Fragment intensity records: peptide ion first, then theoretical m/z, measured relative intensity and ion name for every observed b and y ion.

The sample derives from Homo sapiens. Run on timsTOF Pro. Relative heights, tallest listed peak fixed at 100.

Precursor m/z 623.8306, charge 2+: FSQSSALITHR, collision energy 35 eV
312.178	63	y2
363.166	24	b3
413.226	64	y3
450.198	21	b4
526.310	37	y4
639.394	42	y5
710.431	21	y6
797.463	22	y7
884.495	100	y8
1012.553	9	y9
1099.585	63	y10

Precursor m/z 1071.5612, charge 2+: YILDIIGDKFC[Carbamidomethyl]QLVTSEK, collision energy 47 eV
277.155	100	b2
363.187	34	y3
464.235	64	y4
505.266	28	b4
618.350	75	b5
676.388	33	y6
731.434	33	b6
788.455	31	b7
1031.577	9	b9
1354.667	25	y11
1411.689	10	y12
1678.887	25	b14

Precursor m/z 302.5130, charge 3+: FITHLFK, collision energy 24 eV
294.181	100	y2
380.213	60	b6 2+
407.265	38	y3
544.324	32	y4
645.372	25	y5

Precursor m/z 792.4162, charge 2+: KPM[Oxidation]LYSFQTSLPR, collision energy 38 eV
272.172	78	y2
373.190	53	b3
472.288	66	y4
573.336	60	y5
701.394	54	y6
848.462	11	y7
883.438	29	b7
935.495	39	y8
1011.497	100	b8
1098.558	44	y9
1211.642	84	y10

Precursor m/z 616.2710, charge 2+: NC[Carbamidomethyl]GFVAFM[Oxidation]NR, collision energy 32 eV
275.081	33	b2
289.162	66	y2
332.102	69	b3
436.197	72	y3
479.171	92	b4
578.239	34	b5
583.266	97	y4
654.303	100	y5
753.371	75	y6
900.440	54	y7
957.461	76	y8
1057.423	56	b9

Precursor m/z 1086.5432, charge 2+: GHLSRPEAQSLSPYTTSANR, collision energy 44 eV
308.172	48	b3
447.231	100	y4
551.305	30	b5
777.400	41	b7
812.390	58	y7
909.442	42	y8
1176.612	26	b11
1196.591	14	y11
1263.644	47	b12
1324.649	28	y12

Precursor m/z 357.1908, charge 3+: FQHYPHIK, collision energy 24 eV
260.197	55	y2
397.256	94	y3
397.719	100	y6 2+
413.193	55	b3
494.309	59	y4
657.372	73	y5
794.431	13	y6

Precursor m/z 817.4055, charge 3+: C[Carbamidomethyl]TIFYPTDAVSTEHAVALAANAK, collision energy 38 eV
262.086	64	b2
332.193	51	y3
375.170	97	b3
403.230	37	y4
474.267	31	y5
483.280	29	y10 2+
522.238	100	b4
587.351	26	y6
598.325	40	y12 2+
641.841	31	y13 2+
658.388	34	y7
685.301	40	b5
691.375	44	y14 2+
726.894	23	y15 2+
757.457	28	y8
782.354	19	b6
784.407	22	y16 2+
828.494	36	y9
883.458	56	y18 2+
896.914	28	b16 2+
964.989	45	y19 2+
965.553	37	y10
1038.523	29	y20 2+
1094.595	29	y11
1095.066	48	y21 2+
1282.675	15	y13
1381.743	16	y14
1452.781	10	y15

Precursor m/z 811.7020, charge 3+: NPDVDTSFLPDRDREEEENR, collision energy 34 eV
418.204	52	y3
426.198	27	b4
481.220	70	y7 2+
538.734	24	y8 2+
541.225	34	b5
547.247	73	y4
616.784	56	y9 2+
642.273	10	b6
779.366	58	y12 2+
946.940	100	y15 2+
989.457	12	b9
1004.454	68	y16 2+
1008.451	53	b17 2+
1053.988	49	y17 2+
1072.972	39	b18 2+
1076.460	63	y8
1111.501	51	y18 2+
1129.993	21	b19 2+
1201.537	62	b11

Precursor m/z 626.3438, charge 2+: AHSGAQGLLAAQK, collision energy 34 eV
209.103	47	b2
275.171	37	y2
296.135	43	b3
346.208	52	y3
353.157	46	b4
417.246	68	y4
424.194	68	b5
530.330	56	y5
552.253	66	b6
609.274	100	b7
643.414	15	y6
700.435	31	y7
722.358	76	b8
828.494	38	y8
835.442	52	b9
899.531	49	y9
906.479	14	b10
956.552	33	y10
977.516	31	b11
1043.584	94	y11
1105.575	7	b12

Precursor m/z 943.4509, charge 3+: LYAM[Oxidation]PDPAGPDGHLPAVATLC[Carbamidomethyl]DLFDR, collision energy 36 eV
277.155	8	b2
333.166	12	y5 2+
348.192	55	b3
413.182	45	y6 2+
495.227	71	b4
520.247	12	y8 2+
550.298	18	y4
592.280	18	b5
665.325	40	y5
669.793	52	b13 2+
689.345	62	y12 2+
707.307	68	b6
726.335	58	b14 2+
745.887	33	y13 2+
814.417	16	y14 2+
825.356	38	y6
842.927	87	y15 2+
875.397	21	b8
895.433	26	b18 2+
932.418	39	b9
938.440	44	y7
948.967	41	y17 2+
977.478	53	y18 2+
1039.488	8	y8
1061.523	41	y20 2+
1110.525	28	y9
1140.027	65	b22 2+
1144.498	38	b11
1167.563	100	y22 2+
1196.569	44	b23 2+
1241.080	32	y23 2+
1276.599	33	y24 2+
1327.617	16	b25 2+
1358.131	56	y25 2+
1377.683	8	y12
1451.662	15	b14

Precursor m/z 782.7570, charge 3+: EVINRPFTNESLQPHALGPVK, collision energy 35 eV
229.118	10	b2
342.202	10	b3
361.221	33	y7 2+
400.255	38	y4
409.748	45	y8 2+
473.777	28	y9 2+
513.340	26	y5
536.283	33	b9 2+
573.835	29	y11 2+
584.377	43	y6
600.804	34	b10 2+
612.346	34	b5
638.356	32	y12 2+
644.320	55	b11 2+
695.378	33	y13 2+
700.862	27	b12 2+
721.436	20	y7
764.891	32	b13 2+
818.488	100	y8
856.468	20	b7
867.962	24	y16 2+
917.466	16	b16 2+
946.547	10	y9
957.515	20	b8
974.008	30	b17 2+
1002.518	24	b18 2+
1003.034	32	y18 2+
1051.045	26	b19 2+
1059.576	33	y19 2+
1059.631	18	y10
1071.558	21	b9
1100.579	16	b20 2+
1109.111	25	y20 2+
1200.601	10	b10
1287.633	23	b11
1400.717	5	b12

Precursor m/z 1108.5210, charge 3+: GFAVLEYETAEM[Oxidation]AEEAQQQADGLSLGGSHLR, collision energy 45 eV
205.097	61	b2
276.134	58	b3
375.203	91	b4
413.730	100	y8 2+
425.262	60	y3
488.287	39	b5
498.783	85	y10 2+
512.294	36	y4
556.296	47	y11 2+
569.315	61	y5
591.815	84	y12 2+
617.329	58	b6
626.337	36	y6
655.844	42	y13 2+
739.421	36	y7
780.393	30	b7
783.903	10	y15 2+
819.421	23	y16 2+
826.453	58	y8
909.435	20	b8
939.537	7	y9
948.464	50	y18 2+
983.982	32	y19 2+
1010.483	22	b9
1057.500	56	y20 2+
1081.520	45	b10
1111.585	33	y11
1122.021	28	y21 2+
1157.540	32	y22 2+
1208.064	42	y23 2+
1210.563	7	b11
1272.585	45	y24 2+
1310.681	17	y13
1354.117	81	y25 2+
1418.638	37	y26 2+
1475.180	58	y27 2+
1560.233	49	y29 2+
1686.720	36	b15

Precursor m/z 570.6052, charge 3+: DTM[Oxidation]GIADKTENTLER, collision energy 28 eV
304.162	28	y2
364.117	21	b3
417.246	24	y3
421.139	19	b4
431.717	34	y7 2+
495.764	26	y8 2+
518.293	23	y4
534.223	35	b5
553.278	21	y9 2+
588.796	62	y10 2+
632.336	5	y5
645.338	13	y11 2+
673.849	100	y12 2+
747.367	25	y13 2+
761.379	17	y6
768.348	10	b14 2+
848.382	6	b8
862.427	25	y7
1105.548	9	y9
1176.585	21	y10